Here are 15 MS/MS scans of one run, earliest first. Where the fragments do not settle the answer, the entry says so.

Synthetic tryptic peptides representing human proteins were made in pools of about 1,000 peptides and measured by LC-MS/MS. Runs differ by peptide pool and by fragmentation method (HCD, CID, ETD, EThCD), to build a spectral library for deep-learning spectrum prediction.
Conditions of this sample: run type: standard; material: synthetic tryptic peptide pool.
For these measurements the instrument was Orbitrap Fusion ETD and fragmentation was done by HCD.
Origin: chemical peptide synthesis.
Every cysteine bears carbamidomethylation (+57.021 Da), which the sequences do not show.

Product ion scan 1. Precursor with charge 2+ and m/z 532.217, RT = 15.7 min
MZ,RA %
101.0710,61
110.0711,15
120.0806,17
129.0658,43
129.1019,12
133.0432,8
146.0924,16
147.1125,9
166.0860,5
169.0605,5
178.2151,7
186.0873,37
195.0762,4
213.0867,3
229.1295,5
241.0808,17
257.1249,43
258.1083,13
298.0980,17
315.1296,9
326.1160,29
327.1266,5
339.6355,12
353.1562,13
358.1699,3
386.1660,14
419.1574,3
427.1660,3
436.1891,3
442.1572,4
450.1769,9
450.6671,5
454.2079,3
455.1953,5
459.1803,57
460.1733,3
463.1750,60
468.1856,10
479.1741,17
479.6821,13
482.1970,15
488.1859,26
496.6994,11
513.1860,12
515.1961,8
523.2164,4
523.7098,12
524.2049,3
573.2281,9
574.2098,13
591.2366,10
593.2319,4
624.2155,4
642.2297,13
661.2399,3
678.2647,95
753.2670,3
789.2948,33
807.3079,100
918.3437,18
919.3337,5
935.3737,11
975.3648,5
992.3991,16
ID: AGQESQHCF
Confidence: secure
Ions assigned:
* 101.0710 = a2
* 110.0711 = Imm-H
* 120.0806 = Imm-F
* 129.0658 = b2
* 133.0432 = Imm-C(cam)
* 166.0860 = y1
* 186.0873 = internal GQ
* 229.1295 = a3
* 257.1249 = b3
* 258.1083 = internal QE
* 298.0980 = internal HC
* 315.1296 = internal GQE
* 326.1160 = y2
* 339.6355 = y5(2+)
* 353.1562 = internal SQH
* 358.1699 = a4
* 386.1660 = b4
* 459.1803 = y7-H2O(2+)
* 463.1750 = y3
* 468.1856 = y7(2+)
* 482.1970 = internal ESQH
* 488.1859 = y8-NH3(2+)
* 496.6994 = y8(2+)
* 513.1860 = internal SQHC
* 523.2164 = precursor-H2O(2+)
* 523.7098 = precursor-NH3(2+)
* 524.2049 = precursor-NH3(2+)+i
* 573.2281 = y4-H2O
* 574.2098 = y4-NH3
* 591.2366 = y4
* 661.2399 = y5-NH3
* 678.2647 = y5
* 789.2948 = y6-H2O
* 807.3079 = y6
* 918.3437 = y7-NH3
* 919.3337 = y7-NH3+i
* 935.3737 = y7
* 975.3648 = y8-NH3
* 992.3991 = y8

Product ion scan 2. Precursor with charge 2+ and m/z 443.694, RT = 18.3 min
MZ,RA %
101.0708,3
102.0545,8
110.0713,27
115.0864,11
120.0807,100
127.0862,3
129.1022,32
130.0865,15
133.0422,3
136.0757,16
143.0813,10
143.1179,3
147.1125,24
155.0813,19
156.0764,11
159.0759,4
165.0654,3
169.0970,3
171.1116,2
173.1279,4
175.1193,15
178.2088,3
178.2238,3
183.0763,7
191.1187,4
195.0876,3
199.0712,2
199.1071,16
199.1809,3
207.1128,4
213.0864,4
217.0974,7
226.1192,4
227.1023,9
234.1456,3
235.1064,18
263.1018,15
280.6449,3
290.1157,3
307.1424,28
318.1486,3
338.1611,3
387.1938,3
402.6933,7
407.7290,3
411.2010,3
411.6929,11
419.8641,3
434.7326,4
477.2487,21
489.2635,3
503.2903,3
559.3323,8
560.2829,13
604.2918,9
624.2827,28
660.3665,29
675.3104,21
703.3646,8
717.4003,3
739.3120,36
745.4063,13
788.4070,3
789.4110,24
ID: FDM[Oxidation]GICK
Confidence: secure
Ions assigned:
* 120.0807 = Imm-F
* 129.1022 = y1-H2O
* 130.0865 = y1-NH3
* 133.0422 = Imm-C(cam)
* 143.1179 = internal GI-CO
* 147.1125 = y1
* 171.1116 = internal GI
* 235.1064 = a2
* 263.1018 = b2
* 290.1157 = y2-NH3
* 307.1424 = y2
* 318.1486 = internal M[Oxidation]GI
* 411.6929 = precursor-CH4SO(2+)
* 477.2487 = y4
* 560.2829 = y5-CH4SO
* 624.2827 = y5
* 675.3104 = y6-CH4SO
* 739.3120 = y6

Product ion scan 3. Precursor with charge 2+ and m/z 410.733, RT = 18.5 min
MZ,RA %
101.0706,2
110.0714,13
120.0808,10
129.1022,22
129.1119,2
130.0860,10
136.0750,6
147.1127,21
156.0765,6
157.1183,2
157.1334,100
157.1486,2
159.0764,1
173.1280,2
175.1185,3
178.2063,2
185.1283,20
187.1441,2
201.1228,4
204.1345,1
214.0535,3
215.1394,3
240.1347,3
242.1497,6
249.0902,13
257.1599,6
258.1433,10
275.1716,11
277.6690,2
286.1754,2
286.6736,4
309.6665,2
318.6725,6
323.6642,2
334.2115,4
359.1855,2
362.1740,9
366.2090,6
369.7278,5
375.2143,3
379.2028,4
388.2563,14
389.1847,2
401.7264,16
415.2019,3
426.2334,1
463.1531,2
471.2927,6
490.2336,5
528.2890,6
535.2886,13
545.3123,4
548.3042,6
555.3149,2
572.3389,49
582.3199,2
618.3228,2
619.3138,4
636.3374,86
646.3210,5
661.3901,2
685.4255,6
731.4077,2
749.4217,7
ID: ALTM[Oxidation]LQK
Confidence: secure
Ions assigned:
* 101.0706 = Imm-Q
* 129.1022 = y1-H2O
* 130.0860 = y1-NH3
* 147.1127 = y1
* 157.1334 = a2
* 185.1283 = b2
* 187.1441 = internal LT-CO
* 215.1394 = internal LT
* 242.1497 = internal LQ
* 249.0902 = internal TM[Oxidation]
* 257.1599 = y2-H2O
* 258.1433 = y2-NH3
* 275.1716 = y2
* 286.1754 = b3
* 286.6736 = y5-CH4SO(2+)
* 309.6665 = y5-H2O(2+)
* 318.6725 = y5(2+)
* 362.1740 = internal LTM[Oxidation]
* 366.2090 = y6-H2O(2+)
* 375.2143 = y6(2+)
* 388.2563 = y3
* 389.1847 = internal M[Oxidation]LQ
* 401.7264 = precursor-H2O(2+)
* 415.2019 = b4-H2O
* 471.2927 = y4-CH4SO
* 490.2336 = internal TM[Oxidation]LQ
* 528.2890 = b5-H2O
* 535.2886 = y4
* 572.3389 = y5-CH4SO
* 618.3228 = y5-H2O
* 619.3138 = y5-NH3
* 636.3374 = y5
* 685.4255 = y6-CH4SO
* 731.4077 = y6-H2O
* 749.4217 = y6

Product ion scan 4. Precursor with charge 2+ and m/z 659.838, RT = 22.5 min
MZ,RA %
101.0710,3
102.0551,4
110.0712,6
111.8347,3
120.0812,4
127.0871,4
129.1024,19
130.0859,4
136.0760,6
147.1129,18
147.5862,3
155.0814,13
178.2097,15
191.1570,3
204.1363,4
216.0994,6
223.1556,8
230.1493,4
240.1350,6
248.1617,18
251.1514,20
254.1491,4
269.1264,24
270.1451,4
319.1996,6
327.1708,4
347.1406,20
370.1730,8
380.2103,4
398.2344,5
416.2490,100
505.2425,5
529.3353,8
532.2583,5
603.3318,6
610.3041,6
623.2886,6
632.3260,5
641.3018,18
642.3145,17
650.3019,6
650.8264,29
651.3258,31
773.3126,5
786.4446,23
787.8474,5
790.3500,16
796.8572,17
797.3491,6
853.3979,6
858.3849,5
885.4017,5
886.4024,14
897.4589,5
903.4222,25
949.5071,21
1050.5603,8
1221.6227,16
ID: PGNTYEQIPATK
Confidence: secure
Ions assigned:
* 101.0710 = Imm-Q
* 102.0551 = Imm-E
* 127.0871 = a2
* 129.1024 = y1-H2O
* 130.0859 = y1-NH3
* 136.0760 = Imm-Y
* 147.1129 = y1
* 155.0814 = b2
* 216.0994 = internal NT
* 230.1493 = y2-H2O
* 248.1617 = y2
* 269.1264 = b3
* 270.1451 = internal PAT
* 319.1996 = y3
* 370.1730 = b4
* 398.2344 = y4-H2O
* 416.2490 = y4
* 529.3353 = y5
* 650.8264 = precursor-H2O(2+)
* 651.3258 = precursor-NH3(2+)
* 773.3126 = b7-NH3
* 786.4446 = y7
* 790.3500 = b7
* 885.4017 = b8-H2O
* 886.4024 = b8-NH3
* 903.4222 = b8
* 949.5071 = y8
* 1050.5603 = y9
* 1221.6227 = y11

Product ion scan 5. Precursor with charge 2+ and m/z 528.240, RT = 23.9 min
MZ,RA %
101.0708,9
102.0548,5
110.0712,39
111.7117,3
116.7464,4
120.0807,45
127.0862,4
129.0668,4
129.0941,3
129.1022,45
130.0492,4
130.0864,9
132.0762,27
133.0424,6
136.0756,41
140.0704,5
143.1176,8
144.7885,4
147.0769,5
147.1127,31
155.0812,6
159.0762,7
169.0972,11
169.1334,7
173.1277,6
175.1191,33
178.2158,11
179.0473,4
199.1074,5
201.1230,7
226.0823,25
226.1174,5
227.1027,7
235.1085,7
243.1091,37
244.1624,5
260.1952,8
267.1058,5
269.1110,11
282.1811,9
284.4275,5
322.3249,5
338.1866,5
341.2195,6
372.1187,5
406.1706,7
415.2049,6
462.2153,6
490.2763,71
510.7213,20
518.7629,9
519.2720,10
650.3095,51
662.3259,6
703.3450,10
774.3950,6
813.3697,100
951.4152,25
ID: NQYCPAFR
Confidence: secure
Ions assigned:
* 101.0708 = Imm-Q
* 120.0807 = Imm-F
* 133.0424 = Imm-C(cam)
* 136.0756 = Imm-Y
* 169.0972 = internal PA
* 175.1191 = y1
* 226.0823 = b2-NH3
* 243.1091 = b2
* 406.1706 = b3
* 490.2763 = y4
* 650.3095 = y5
* 813.3697 = y6

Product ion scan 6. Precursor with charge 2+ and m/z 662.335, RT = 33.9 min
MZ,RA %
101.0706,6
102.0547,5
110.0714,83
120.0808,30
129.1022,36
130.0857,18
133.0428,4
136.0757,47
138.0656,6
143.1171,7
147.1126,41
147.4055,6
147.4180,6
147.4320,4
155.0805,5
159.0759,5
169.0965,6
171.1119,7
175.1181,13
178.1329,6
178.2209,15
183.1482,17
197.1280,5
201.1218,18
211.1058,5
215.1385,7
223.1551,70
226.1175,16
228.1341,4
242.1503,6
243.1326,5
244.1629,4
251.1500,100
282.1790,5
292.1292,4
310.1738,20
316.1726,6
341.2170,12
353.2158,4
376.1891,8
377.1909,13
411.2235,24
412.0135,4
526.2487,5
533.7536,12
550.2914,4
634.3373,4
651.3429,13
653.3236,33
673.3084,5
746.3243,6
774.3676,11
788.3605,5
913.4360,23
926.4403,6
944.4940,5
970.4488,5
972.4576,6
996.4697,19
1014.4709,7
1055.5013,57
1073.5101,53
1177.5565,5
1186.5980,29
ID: HLCYVLM[Oxidation]PFK
Confidence: favoured
Ions assigned:
* 110.0714 = Imm-H
* 120.0808 = Imm-F
* 129.1022 = y1-H2O
* 130.0857 = y1-NH3
* 133.0428 = Imm-C(cam)
* 136.0757 = Imm-Y
* 147.1126 = y1
* 223.1551 = a2
* 251.1500 = b2
* 634.3373 = y5-NH3
* 651.3429 = y5
* 653.3236 = precursor-H2O(2+)
* 673.3084 = b5
* 1073.5101 = y8
* 1177.5565 = b9
* 1186.5980 = y9

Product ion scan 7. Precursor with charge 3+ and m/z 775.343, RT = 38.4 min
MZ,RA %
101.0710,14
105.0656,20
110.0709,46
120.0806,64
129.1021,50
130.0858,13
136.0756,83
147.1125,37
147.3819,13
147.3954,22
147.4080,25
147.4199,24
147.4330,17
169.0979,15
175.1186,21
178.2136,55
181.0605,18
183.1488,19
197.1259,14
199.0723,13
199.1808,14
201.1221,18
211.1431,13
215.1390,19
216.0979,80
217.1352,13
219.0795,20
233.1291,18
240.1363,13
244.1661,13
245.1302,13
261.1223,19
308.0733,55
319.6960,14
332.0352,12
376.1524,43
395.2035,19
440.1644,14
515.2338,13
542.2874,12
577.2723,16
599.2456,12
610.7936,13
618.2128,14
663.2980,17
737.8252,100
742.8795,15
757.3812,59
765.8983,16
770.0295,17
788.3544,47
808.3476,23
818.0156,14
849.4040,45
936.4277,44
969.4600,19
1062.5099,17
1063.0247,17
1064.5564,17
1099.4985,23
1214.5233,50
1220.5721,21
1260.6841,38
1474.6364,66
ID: SQSSNMLTPYDYSSVMHYGR with an M+1 precursor
Confidence: secure
Ions assigned:
* 101.0710 = Imm-Q
* 110.0709 = Imm-H
* 136.0756 = Imm-Y
* 175.1186 = y1
* 199.0723 = b2-NH3
* 216.0979 = b2
* 376.1524 = internal PYD
* 395.2035 = y3
* 515.2338 = y4-NH3
* 599.2456 = y10-NH3(2+)
* 618.2128 = b6-NH3
* 663.2980 = y5
* 737.8252 = y12(2+)
* 788.3544 = y13(2+)
* 936.4277 = y8
* 1099.4985 = y9
* 1214.5233 = y10

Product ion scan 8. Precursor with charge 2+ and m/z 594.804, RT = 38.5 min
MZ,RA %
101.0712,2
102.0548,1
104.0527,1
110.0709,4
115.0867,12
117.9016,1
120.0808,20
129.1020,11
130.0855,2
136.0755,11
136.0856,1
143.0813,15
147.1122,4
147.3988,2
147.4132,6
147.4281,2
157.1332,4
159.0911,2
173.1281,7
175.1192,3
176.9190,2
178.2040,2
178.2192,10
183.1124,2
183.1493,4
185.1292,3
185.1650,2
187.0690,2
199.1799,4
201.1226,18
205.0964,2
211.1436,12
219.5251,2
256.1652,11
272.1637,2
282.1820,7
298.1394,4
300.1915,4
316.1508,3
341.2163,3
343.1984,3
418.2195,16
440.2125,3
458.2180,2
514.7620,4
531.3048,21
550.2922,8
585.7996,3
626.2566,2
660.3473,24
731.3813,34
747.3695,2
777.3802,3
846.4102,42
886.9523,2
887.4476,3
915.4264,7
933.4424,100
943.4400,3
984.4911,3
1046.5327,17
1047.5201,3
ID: AALSDAELGRW
Confidence: secure
Ions assigned:
* 102.0548 = Imm-E
* 115.0867 = a2
* 143.0813 = b2
* 157.1332 = internal AL-CO
* 159.0911 = Imm-W
* 173.1281 = internal LS-CO
* 183.1124 = internal LS-H2O
* 185.1292 = internal AL
* 187.0690 = internal DA
* 201.1226 = internal LS
* 205.0964 = y1
* 256.1652 = b3
* 272.1637 = internal ALS
* 298.1394 = internal LSD-H2O
* 316.1508 = internal LSD
* 343.1984 = b4
* 418.2195 = y3
* 440.2125 = b5-H2O
* 458.2180 = b5
* 514.7620 = y9-H2O(2+)
* 531.3048 = y4
* 585.7996 = precursor-H2O(2+)
* 660.3473 = y5
* 731.3813 = y6
* 846.4102 = y7
* 915.4264 = y8-H2O
* 933.4424 = y8
* 1046.5327 = y9
* 1047.5201 = y9+i

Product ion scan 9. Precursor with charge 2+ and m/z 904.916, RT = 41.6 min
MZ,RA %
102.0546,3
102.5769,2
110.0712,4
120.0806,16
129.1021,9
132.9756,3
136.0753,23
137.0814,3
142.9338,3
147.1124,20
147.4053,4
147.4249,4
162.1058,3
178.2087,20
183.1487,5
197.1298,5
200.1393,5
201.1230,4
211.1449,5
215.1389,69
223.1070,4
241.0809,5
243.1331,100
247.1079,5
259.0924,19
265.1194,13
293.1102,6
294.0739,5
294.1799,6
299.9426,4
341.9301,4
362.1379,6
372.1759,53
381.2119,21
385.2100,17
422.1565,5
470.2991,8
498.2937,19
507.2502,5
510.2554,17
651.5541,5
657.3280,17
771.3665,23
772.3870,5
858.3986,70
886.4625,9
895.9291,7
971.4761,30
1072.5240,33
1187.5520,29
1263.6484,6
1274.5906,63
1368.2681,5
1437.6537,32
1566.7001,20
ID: IEEYSDTLSNFESFK
Confidence: secure
Ions assigned:
* 102.0546 = Imm-E
* 120.0806 = Imm-F
* 129.1021 = y1-H2O
* 136.0753 = Imm-Y
* 137.0814 = Imm-Y+i
* 147.1124 = y1
* 201.1230 = internal LS
* 215.1389 = a2
* 241.0809 = internal EE-H2O
* 243.1331 = b2
* 259.0924 = internal EE
* 265.1194 = internal EY-CO
* 293.1102 = internal EY
* 294.1799 = y2
* 372.1759 = b3
* 381.2119 = y3
* 422.1565 = internal EEY
* 510.2554 = y4
* 657.3280 = y5
* 771.3665 = y6
* 858.3986 = y7
* 971.4761 = y8
* 1072.5240 = y9
* 1187.5520 = y10
* 1274.5906 = y11
* 1437.6537 = y12
* 1566.7001 = y13

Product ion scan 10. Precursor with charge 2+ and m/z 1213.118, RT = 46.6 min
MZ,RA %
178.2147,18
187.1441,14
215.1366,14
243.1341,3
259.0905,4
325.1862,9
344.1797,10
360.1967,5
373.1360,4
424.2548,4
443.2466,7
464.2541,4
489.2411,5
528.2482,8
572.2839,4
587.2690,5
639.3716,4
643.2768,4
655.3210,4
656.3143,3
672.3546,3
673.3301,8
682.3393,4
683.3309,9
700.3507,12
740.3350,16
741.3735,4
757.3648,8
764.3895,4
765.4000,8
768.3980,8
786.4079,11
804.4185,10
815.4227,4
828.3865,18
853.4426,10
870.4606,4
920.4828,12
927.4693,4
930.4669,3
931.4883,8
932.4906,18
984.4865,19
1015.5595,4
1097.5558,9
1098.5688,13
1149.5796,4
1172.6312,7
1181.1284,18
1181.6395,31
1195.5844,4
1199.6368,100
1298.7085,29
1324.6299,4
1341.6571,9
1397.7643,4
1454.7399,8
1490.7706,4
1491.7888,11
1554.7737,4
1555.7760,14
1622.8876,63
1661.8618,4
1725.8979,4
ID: TLEENLGITIQ[Deamidated]DIGVGKDFM[Oxidation]SK
Confidence: probable
Ions assigned:
* 187.1441 = a2
* 215.1366 = b2
* 344.1797 = b3
* 373.1360 = internal EEN
* 464.2541 = y4-CH4SO
* 528.2482 = y4
* 587.2690 = b5
* 643.2768 = y5
* 672.3546 = a6
* 682.3393 = b6-H2O
* 683.3309 = b6-NH3
* 700.3507 = b6
* 740.3350 = b7-NH3
* 757.3648 = b7
* 764.3895 = y7-CH4SO
* 828.3865 = y7
* 853.4426 = b8-NH3
* 870.4606 = b8
* 920.4828 = y9-CH4SO
* 927.4693 = y8
* 984.4865 = y9
* 1097.5558 = y10
* 1181.1284 = precursor-CH4SO(2+)
* 1181.6395 = precursor-CH4SO(2+)+i
* 1195.5844 = b11-H2O
* 1324.6299 = y12-NH3
* 1341.6571 = y12
* 1454.7399 = y13
* 1491.7888 = y14-CH4SO
* 1555.7760 = y14
* 1661.8618 = y16-CH4SO
* 1725.8979 = y16

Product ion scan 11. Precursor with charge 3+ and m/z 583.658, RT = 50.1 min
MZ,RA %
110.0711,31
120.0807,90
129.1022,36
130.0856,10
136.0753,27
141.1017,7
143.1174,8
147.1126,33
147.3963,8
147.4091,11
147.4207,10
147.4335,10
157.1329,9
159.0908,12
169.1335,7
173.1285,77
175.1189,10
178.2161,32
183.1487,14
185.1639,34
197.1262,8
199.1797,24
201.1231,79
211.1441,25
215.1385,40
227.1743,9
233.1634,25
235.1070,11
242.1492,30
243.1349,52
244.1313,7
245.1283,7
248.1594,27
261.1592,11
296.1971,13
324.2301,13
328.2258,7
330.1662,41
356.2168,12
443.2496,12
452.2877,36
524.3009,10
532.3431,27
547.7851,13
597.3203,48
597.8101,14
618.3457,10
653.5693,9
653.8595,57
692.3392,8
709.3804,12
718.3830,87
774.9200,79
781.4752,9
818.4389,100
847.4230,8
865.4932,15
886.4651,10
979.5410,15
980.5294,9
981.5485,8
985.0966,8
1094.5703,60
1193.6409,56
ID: ISLEIVDNFWGKVTK
Confidence: secure
Ions assigned:
* 120.0807 = Imm-F
* 129.1022 = y1-H2O
* 130.0856 = y1-NH3
* 147.1126 = y1
* 159.0908 = Imm-W
* 173.1285 = a2
* 201.1231 = b2
* 215.1385 = internal LE-CO
* 243.1349 = internal LE
* 248.1594 = y2
* 296.1971 = b3-H2O
* 330.1662 = internal SLE
* 356.2168 = internal LEI
* 443.2496 = b4
* 532.3431 = y5
* 547.7851 = y9(2+)
* 597.3203 = y10(2+)
* 653.8595 = y11(2+)
* 709.3804 = y12-H2O(2+)
* 718.3830 = y12(2+)
* 774.9200 = y13(2+)
* 818.4389 = y14(2+)
* 865.4932 = y7
* 979.5410 = y8
* 980.5294 = y8+i
* 981.5485 = y8+2i
* 1094.5703 = y9
* 1193.6409 = y10

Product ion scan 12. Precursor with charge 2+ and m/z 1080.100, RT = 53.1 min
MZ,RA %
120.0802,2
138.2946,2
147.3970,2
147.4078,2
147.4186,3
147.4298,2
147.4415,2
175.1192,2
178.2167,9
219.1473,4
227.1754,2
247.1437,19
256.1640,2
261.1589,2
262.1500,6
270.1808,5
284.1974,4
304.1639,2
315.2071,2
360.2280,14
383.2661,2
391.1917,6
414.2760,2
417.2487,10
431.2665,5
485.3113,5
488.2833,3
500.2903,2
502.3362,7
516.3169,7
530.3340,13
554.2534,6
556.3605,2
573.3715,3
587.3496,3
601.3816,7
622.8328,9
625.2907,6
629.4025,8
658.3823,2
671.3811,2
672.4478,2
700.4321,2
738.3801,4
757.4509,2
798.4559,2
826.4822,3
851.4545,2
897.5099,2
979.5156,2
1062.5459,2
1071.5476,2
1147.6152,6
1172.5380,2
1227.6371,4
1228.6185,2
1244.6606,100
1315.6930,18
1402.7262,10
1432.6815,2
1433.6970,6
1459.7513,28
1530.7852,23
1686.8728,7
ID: VFLLGVAGSAPPAQLLAYESR
Confidence: secure
Ions assigned:
* 120.0802 = Imm-F
* 175.1192 = y1
* 219.1473 = a2
* 227.1754 = internal LL
* 247.1437 = b2
* 261.1589 = internal FL
* 262.1500 = y2
* 270.1808 = internal LGV
* 284.1974 = internal LLG
* 360.2280 = b3
* 383.2661 = internal LLGV
* 391.1917 = y3
* 431.2665 = internal FLLG
* 502.3362 = a5
* 530.3340 = b5
* 554.2534 = y4
* 622.8328 = y11(2+)
* 625.2907 = y5
* 629.4025 = b6
* 672.4478 = a7
* 700.4321 = b7
* 738.3801 = y6
* 757.4509 = b8
* 826.4822 = b9-H2O
* 851.4545 = y7
* 897.5099 = b10-H2O
* 979.5156 = y8
* 1147.6152 = y10
* 1227.6371 = y11-NH3
* 1244.6606 = y11
* 1315.6930 = y12
* 1402.7262 = y13
* 1459.7513 = y14
* 1530.7852 = y15
* 1686.8728 = y17

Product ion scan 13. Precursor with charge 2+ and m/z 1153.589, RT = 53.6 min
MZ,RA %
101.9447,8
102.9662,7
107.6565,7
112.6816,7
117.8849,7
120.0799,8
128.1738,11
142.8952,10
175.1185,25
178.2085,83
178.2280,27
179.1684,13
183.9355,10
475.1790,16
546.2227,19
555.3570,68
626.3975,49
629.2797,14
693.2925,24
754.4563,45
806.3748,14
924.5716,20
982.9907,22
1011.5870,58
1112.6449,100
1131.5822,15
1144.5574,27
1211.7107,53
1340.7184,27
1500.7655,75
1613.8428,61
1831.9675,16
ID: PTM[Oxidation]EAFLCEVTSAVQAPLAVR
Confidence: probable
Ions assigned:
* 120.0799 = Imm-F
* 175.1185 = y1
* 475.1790 = b4
* 546.2227 = b5
* 555.3570 = y5
* 626.3975 = y6
* 693.2925 = b6
* 754.4563 = y7
* 806.3748 = b7
* 924.5716 = y9
* 1011.5870 = y10
* 1112.6449 = y11
* 1144.5574 = precursor-H2O(2+)
* 1211.7107 = y12
* 1340.7184 = y13
* 1500.7655 = y14
* 1613.8428 = y15
* 1831.9675 = y17

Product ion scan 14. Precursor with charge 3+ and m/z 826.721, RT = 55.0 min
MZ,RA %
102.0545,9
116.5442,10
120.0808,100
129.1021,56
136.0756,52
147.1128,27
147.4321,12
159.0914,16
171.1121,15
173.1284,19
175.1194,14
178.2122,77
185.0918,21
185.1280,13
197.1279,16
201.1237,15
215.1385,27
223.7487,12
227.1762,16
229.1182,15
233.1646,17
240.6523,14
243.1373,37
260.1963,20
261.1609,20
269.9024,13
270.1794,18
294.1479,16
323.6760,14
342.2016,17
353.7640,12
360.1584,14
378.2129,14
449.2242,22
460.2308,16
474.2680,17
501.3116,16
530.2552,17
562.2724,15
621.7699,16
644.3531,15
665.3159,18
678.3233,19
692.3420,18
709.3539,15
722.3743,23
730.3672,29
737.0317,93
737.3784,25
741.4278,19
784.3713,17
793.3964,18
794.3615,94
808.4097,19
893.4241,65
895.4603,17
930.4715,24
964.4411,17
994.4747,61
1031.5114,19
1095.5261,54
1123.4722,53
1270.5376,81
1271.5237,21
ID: GSTSYHDFLDFLTTVEEELM[Oxidation]K
Confidence: probable
Ions assigned:
* 102.0545 = Imm-E
* 120.0808 = Imm-F
* 129.1021 = y1-H2O
* 136.0756 = Imm-Y
* 147.1128 = y1
* 294.1479 = y2
* 665.3159 = y5
* 730.3672 = y6-CH4SO
* 794.3615 = y6
* 893.4241 = y7
* 930.4715 = y8-CH4SO
* 994.4747 = y8
* 1031.5114 = y9-CH4SO
* 1095.5261 = y9
* 1123.4722 = b10
* 1270.5376 = b11
* 1271.5237 = b11+i

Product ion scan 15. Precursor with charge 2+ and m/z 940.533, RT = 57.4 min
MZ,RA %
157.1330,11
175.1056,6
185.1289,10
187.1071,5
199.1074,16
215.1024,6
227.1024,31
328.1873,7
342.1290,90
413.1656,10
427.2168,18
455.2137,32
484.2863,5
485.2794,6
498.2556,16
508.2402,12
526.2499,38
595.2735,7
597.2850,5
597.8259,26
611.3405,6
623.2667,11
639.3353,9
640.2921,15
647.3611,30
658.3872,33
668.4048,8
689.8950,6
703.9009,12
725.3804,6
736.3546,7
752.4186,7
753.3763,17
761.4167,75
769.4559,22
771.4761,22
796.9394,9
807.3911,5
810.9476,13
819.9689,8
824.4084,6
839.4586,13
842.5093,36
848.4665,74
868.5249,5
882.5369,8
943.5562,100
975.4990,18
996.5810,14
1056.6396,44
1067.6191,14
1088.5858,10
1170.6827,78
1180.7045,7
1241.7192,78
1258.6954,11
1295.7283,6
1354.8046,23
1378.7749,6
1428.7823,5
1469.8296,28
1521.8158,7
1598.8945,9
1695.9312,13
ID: LAPEDLANLTALRVLDVG
Confidence: secure
Ions assigned:
* 157.1330 = a2
* 175.1056 = y2
* 185.1289 = b2
* 187.1071 = internal DV-CO
* 199.1074 = internal PE-CO
* 215.1024 = internal DV
* 227.1024 = internal PE
* 328.1873 = internal VLD
* 342.1290 = internal PED
* 413.1656 = internal APED
* 455.2137 = internal PEDL
* 484.2863 = internal RVLD
* 498.2556 = a5
* 508.2402 = b5-H2O
* 526.2499 = b5
* 611.3405 = a6
* 639.3353 = b6
* 640.2921 = internal PEDLAN
* 658.3872 = y6
* 771.4761 = y7
* 807.3911 = b8-NH3
* 824.4084 = b8
* 839.4586 = y16-H2O(2+)
* 842.5093 = y8
* 848.4665 = y16(2+)
* 943.5562 = y9
* 1056.6396 = y10
* 1170.6827 = y11
* 1241.7192 = y12
* 1354.8046 = y13
* 1378.7749 = b13
* 1469.8296 = y14
* 1695.9312 = y16